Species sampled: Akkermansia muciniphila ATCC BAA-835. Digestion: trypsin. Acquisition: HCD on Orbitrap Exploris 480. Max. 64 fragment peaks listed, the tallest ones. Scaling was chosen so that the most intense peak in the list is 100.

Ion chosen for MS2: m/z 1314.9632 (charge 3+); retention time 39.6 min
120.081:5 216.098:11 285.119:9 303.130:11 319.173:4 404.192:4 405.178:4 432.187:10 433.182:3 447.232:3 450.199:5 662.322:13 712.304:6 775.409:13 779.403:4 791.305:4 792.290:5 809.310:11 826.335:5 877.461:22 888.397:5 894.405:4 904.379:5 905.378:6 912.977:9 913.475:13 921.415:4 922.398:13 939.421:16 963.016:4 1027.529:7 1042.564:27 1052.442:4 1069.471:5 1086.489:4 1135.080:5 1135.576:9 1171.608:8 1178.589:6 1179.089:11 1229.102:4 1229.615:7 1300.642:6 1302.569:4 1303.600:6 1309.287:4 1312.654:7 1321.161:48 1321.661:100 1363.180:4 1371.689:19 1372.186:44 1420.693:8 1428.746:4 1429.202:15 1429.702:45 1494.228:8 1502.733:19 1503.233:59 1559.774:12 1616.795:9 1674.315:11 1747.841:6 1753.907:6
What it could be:
- TNSFFDNLFDTPSTSSQTQAPVEKEEPAVLSQQSGR [very high]
Modifications: none
Calculated monoisotopic mass: 3941.8555 Da
Precursor mass error: +3.1 ppm
Cleavages seen: 24 of 35
Organism: Akkermansia muciniphila
Fragment ions: 120.081 -> immonium F | 216.098 -> b2 | 285.119 -> b3-H2O | 303.130 -> b3 | 319.173 -> y3 | 432.187 -> b4-H2O | 447.232 -> y4 | 450.199 -> b4 | 662.322 -> y6 | 712.304 -> b6 | 775.409 -> y7 | 779.403 -> y14++ | 809.310 -> b7-NH3 | 826.335 -> b7 | 877.461 -> y16++ | 912.977 -> y17++ | 913.475 -> y17++ iso1 | 921.415 -> b8-H2O | 922.398 -> b8-NH3 | 939.421 -> b8 | 1027.529 -> y19++ | 1042.564 -> y10 | 1069.471 -> b9-NH3 | 1086.489 -> b9 | 1135.080 -> y21++ | 1135.576 -> y21++ iso1 | 1171.608 -> y11 | 1178.589 -> y22++ | 1179.089 -> y22++ iso1 | 1229.102 -> y23++ | 1300.642 -> y12 | 1302.569 -> b11 | 1309.287 -> precursor-NH3+++ | 1312.654 -> y25-NH3++ | 1321.161 -> y25++ | 1321.661 -> y25++ iso1 | 1363.180 -> y26-NH3++ | 1371.689 -> y26++ | 1372.186 -> y26++ iso1 | 1420.693 -> y27-NH3++ | 1428.746 -> y13 | 1429.202 -> y27++ | 1429.702 -> y27++ iso1 | 1494.228 -> y28-NH3++ | 1502.733 -> y28++ | 1503.233 -> y28++ iso1 | 1753.907 -> y16